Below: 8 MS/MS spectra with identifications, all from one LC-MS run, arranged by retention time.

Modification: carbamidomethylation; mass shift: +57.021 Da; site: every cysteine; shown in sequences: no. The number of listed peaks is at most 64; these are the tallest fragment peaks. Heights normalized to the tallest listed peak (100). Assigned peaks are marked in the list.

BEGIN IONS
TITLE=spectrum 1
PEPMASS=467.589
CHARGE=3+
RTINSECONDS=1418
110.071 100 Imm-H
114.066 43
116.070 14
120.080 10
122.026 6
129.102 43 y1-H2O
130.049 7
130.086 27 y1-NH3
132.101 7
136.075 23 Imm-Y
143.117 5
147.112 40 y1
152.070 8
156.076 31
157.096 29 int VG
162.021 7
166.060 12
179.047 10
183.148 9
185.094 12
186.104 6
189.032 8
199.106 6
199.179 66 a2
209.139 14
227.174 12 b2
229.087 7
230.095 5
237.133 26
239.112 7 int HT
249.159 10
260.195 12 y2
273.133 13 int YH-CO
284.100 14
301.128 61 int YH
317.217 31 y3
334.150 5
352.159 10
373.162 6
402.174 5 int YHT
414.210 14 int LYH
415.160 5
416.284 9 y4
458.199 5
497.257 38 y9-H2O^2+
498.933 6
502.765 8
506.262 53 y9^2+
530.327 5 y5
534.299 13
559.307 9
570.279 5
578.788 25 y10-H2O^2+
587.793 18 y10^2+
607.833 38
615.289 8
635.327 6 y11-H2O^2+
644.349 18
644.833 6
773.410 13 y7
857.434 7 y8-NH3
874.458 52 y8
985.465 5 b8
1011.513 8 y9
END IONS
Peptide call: LLYHTENNVGLK [99%]

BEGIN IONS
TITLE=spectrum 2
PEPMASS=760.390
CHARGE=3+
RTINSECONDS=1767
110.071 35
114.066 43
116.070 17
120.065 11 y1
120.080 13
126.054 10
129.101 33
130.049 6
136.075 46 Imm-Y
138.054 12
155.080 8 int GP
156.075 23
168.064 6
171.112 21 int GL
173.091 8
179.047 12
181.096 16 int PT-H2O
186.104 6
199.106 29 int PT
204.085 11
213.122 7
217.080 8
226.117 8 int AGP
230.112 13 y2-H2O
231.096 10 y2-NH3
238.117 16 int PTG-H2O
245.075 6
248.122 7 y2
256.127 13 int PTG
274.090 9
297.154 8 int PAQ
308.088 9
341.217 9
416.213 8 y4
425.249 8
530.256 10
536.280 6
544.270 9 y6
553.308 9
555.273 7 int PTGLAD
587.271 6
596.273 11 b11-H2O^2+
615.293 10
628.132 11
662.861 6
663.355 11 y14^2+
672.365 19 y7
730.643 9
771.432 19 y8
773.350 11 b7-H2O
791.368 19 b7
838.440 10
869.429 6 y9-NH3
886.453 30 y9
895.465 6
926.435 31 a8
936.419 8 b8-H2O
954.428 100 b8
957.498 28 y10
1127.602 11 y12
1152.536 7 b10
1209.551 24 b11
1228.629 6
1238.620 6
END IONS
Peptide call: ELRMSSSYPTGLADVKAGPAQT [90%]

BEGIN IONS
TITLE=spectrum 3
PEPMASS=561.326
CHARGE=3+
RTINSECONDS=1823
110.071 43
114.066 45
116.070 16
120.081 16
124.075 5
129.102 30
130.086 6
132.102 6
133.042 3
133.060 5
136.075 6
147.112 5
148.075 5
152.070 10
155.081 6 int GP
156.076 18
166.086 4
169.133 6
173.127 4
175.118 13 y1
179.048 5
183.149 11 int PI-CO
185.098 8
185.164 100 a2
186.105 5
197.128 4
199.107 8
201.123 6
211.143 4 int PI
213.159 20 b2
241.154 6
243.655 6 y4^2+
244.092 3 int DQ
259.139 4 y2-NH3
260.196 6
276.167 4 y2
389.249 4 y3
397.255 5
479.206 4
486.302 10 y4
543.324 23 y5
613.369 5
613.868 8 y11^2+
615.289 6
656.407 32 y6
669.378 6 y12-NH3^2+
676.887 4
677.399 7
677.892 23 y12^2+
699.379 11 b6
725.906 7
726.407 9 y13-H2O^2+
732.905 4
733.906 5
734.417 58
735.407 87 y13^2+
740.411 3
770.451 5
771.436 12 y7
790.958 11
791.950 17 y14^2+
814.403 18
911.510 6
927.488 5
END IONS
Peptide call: VIDQSRVLN(deam)LGPITR [95%]

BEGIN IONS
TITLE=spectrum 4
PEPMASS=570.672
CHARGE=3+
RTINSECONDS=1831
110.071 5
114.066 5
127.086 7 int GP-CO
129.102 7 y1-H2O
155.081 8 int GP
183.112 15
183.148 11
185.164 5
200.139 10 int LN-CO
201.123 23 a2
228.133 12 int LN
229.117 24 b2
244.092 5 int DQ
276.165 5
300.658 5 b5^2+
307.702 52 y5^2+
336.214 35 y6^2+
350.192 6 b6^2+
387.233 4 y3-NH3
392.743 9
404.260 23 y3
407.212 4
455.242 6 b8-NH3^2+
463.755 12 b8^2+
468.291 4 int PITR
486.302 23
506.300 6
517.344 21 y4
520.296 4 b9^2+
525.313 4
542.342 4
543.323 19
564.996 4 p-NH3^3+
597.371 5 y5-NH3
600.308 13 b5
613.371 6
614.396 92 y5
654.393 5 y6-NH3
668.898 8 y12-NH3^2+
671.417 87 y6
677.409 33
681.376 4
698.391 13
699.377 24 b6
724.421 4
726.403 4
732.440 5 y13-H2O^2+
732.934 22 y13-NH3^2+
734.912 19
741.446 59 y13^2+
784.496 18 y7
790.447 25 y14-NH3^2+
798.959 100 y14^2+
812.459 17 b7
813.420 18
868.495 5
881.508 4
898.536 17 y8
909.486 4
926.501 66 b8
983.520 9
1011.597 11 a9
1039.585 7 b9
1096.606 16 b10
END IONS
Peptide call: IDQSRVLNLGPITRK [99%]

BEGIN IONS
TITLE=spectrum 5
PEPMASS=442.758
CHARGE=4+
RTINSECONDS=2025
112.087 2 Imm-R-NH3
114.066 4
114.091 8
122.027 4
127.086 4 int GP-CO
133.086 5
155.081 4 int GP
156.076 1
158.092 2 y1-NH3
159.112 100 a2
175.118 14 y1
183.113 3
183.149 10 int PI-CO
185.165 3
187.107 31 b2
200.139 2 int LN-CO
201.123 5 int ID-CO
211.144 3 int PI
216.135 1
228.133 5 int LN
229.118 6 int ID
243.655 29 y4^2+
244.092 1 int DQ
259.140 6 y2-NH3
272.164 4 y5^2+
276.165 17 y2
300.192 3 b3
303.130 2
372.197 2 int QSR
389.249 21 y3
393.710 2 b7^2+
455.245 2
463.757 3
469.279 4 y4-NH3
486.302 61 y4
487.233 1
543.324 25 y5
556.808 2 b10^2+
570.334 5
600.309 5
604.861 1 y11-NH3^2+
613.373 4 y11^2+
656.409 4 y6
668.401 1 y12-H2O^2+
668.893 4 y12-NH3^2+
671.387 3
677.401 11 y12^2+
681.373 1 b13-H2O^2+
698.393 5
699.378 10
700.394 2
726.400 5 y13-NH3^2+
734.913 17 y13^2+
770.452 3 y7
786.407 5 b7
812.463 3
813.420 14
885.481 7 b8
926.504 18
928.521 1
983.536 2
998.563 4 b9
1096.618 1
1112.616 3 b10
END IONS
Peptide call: SVIDQSRVLNLGPITR [99%]

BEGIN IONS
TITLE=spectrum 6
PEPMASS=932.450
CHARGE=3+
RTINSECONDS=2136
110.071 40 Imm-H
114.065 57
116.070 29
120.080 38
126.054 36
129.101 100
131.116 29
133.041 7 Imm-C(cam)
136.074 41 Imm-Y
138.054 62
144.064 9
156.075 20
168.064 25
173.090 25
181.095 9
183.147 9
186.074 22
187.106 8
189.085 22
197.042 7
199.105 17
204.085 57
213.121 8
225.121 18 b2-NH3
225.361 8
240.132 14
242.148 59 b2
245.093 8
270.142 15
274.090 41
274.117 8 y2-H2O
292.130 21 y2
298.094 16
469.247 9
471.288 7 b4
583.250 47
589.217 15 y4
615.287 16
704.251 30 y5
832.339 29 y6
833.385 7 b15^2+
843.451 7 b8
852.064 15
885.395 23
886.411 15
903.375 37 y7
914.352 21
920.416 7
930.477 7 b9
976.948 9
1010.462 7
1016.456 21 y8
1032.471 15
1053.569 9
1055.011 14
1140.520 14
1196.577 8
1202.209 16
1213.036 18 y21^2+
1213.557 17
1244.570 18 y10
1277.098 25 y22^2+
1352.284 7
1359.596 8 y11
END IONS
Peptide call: IQKTDTGVSLQTYDDLLAKDCHCI with an M+1 precursor [85%]; alternatively other [15%]

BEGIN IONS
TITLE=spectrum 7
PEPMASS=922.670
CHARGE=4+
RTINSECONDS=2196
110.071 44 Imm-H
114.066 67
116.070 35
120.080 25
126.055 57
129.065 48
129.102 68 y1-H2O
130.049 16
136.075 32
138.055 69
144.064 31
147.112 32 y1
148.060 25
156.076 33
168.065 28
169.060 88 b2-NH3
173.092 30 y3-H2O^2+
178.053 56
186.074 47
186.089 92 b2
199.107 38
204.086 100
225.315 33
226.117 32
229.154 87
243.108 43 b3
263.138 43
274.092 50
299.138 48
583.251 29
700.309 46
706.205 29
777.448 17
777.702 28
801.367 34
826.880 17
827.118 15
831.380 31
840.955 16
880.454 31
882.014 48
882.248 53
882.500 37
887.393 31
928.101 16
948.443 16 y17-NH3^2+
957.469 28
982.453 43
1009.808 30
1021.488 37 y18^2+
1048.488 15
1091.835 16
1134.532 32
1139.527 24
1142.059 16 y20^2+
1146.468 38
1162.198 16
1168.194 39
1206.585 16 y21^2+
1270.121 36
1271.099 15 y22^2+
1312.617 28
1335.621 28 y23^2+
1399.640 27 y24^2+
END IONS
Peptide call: GQGSSEDDLQEEEQIEQAIKEHLNQGSSQETDK with an M+1 precursor [90%]

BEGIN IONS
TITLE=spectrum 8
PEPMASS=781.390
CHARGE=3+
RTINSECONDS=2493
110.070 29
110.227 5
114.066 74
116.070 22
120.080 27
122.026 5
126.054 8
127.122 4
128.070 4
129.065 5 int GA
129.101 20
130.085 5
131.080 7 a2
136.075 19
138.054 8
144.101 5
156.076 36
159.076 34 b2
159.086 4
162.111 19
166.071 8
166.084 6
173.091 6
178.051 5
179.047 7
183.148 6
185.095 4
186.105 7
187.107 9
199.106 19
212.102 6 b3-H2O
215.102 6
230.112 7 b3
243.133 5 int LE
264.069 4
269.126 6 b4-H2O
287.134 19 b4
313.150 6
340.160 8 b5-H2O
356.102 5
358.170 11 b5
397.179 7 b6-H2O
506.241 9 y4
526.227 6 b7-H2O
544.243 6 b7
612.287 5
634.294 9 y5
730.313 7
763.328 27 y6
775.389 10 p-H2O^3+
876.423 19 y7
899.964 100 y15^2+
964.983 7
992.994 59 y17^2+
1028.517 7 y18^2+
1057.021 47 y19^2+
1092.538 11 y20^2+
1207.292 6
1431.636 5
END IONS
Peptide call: TGAGAGEPSRPVCLLLEQAMER [90%]

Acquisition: The specimen is from Homo sapiens. The study characterises the normal human urinary proteome and endogenous peptidome as a reference for biomarker discovery. Urine from six healthy individuals was separated by ultrafiltration into a protein fraction and an endogenous peptide fraction, which were each fractionated and analysed by LC-MS/MS in duplicate injections. Sample conditions: material: urine; clinical group: healthy; extract: endogenous peptide fraction (ultrafiltrate); fraction: fraction 7-9; method: LC-MS/MS, Q Exactive. The spectra were recorded with HCD fragmentation.